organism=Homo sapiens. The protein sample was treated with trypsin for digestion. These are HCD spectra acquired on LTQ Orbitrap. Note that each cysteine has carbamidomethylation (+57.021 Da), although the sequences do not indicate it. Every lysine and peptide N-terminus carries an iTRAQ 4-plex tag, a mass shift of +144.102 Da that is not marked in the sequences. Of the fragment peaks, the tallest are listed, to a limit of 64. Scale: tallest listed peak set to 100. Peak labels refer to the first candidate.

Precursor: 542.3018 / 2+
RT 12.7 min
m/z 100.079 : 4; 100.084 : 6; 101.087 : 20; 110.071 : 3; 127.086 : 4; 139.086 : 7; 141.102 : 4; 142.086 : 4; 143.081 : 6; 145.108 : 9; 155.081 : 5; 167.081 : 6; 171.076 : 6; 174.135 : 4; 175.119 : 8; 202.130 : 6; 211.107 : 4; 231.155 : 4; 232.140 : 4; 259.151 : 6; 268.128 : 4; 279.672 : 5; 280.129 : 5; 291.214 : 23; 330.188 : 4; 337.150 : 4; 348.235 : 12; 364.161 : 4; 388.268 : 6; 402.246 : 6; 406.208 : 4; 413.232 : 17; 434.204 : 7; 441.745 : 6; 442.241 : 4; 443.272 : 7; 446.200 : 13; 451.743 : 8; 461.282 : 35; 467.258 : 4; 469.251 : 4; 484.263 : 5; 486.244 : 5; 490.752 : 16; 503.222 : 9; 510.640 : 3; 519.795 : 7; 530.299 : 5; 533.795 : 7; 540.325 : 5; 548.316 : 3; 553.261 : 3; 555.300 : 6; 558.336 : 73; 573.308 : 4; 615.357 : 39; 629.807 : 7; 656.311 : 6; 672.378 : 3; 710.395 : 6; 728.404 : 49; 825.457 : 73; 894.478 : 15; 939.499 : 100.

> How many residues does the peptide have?
11 residues.

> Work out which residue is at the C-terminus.
R, arginine.

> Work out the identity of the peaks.
ion	m/z
y1 +R	175.12
y8	728.40
y9 +P	825.46
y10++ +G	441.75
b1 +G	202.13
b2 +G	259.15
b4 +PG	413.23
y8-H2O	710.40
a1	174.14
a2	231.16
parent-NH3++	533.80
tag ion	145.11

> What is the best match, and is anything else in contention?
* GGPGPAVASAR (very likely)

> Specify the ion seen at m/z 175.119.
Peak at m/z 175.119, assigned y1: the last residue (R), charge 1+.